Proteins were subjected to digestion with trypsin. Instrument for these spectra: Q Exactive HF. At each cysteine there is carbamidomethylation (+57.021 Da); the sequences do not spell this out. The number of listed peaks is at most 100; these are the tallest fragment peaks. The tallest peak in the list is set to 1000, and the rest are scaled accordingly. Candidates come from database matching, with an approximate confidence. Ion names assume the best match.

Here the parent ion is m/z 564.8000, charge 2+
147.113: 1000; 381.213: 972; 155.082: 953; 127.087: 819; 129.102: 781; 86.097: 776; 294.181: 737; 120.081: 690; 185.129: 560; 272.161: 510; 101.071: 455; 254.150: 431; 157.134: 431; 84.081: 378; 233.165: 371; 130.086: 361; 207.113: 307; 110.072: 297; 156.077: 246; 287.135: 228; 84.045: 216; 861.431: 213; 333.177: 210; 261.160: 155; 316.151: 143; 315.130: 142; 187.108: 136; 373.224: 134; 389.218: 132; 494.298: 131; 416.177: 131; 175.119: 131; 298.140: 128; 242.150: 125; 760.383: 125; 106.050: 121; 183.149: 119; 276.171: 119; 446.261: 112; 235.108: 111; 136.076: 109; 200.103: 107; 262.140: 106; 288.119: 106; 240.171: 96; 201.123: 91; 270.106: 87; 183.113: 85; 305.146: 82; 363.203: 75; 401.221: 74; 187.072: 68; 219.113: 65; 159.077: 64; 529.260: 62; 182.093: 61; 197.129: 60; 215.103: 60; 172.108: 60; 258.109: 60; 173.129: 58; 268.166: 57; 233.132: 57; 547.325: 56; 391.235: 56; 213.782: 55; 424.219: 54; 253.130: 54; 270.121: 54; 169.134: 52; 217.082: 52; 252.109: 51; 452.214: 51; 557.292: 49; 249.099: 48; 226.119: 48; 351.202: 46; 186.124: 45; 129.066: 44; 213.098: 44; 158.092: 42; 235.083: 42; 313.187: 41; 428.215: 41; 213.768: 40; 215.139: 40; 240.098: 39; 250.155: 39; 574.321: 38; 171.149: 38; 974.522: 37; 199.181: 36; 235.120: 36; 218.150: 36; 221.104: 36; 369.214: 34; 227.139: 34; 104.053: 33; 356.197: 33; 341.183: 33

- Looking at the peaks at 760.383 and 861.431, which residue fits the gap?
  The separation is 101.048, consistent with threonine (T) at residue mass 101.048.

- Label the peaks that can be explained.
  84.05 -> Imm-E-H2O, 84.08 -> Imm-K-NH3, 86.10 -> Imm-L/I, 101.07 -> Imm-Q, 127.09 -> a2, 129.10 -> y1-H2O, 130.09 -> y1-NH3, 147.11 -> y1, 155.08 -> b2, 240.17 -> a3, 250.16 -> b3-H2O, 254.15 -> ITG-H2O internal, 262.14 -> y2, 268.17 -> b3, 272.16 -> ITG internal, 288.12 -> TGE internal, 313.19 -> QIA internal, 315.13 -> GEQ internal, 316.15 -> y3-NH3, 333.18 -> y3, 351.20 -> b4-H2O, 369.21 -> b4, 416.18 -> TGEQ internal, 428.22 -> GEQI internal, 446.26 -> y4, 557.29 -> y5-NH3, 574.32 -> y5, 760.38 -> y7, 861.43 -> y8, 974.52 -> y9

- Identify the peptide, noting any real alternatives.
  GPITGEQIADK (confident, 99%)

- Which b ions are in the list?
  b2, b3 and b4.

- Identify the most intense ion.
  You are looking at y1 at m/z 147.113, which corresponds to the last residue (K), charge 1+.

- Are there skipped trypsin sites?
  Missed sites: 0.

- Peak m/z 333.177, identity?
  The signal at m/z 333.177 corresponds to y3, namely the last 3 residues (ADK), charge 1+.